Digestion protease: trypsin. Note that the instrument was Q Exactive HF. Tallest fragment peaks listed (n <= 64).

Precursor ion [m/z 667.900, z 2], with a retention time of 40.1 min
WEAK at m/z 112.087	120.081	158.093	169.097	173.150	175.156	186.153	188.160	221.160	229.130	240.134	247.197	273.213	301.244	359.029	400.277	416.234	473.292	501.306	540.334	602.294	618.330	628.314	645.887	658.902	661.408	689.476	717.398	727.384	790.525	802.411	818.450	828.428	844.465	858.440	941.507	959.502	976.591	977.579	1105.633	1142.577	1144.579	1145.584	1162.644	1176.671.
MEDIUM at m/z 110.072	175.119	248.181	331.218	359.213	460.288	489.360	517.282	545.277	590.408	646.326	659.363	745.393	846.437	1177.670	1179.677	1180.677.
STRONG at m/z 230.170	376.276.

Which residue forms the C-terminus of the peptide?
That is lysine (K).

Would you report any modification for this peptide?
Yes, namely a TMT 6/10/11-plex tag on the N-terminus and a TMT 6/10/11-plex tag on K8.

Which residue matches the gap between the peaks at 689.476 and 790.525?
With a residue mass of 101.048, threonine (T) matches the gap of 101.049.

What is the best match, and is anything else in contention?
(+229.16)-EGETVTLK(+229.16)
Chance of being right: 0.99

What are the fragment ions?
- 230.170: whole tag
- 331.218: a1+
- 359.213: b1+
- 376.276: y1+
- 416.234: b2+
- 460.288: y6++
- 489.360: y2+
- 517.282: a3+
- 545.277: b3+
- 590.408: y3+
- 618.330: a4+
- 628.314: b4-H2O+
- 646.326: b4+
- 658.902: precursor-H2O++
- 689.476: y4+
- 717.398: a5+
- 727.384: b5-H2O+
- 745.393: b5+
- 790.525: y5+
- 818.450: a6+
- 828.428: b6-H2O+
- 846.437: b6+
- 941.507: b7-H2O+
- 976.591: y7+

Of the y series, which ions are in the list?
y1, y2, y3, y4, y5, y6 and y7.

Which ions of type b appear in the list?
b1, b2, b3, b4, b5 and b6.

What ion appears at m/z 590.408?
At m/z 590.408: y3+, corresponding to the last 3 residues (TLK), charge 1+.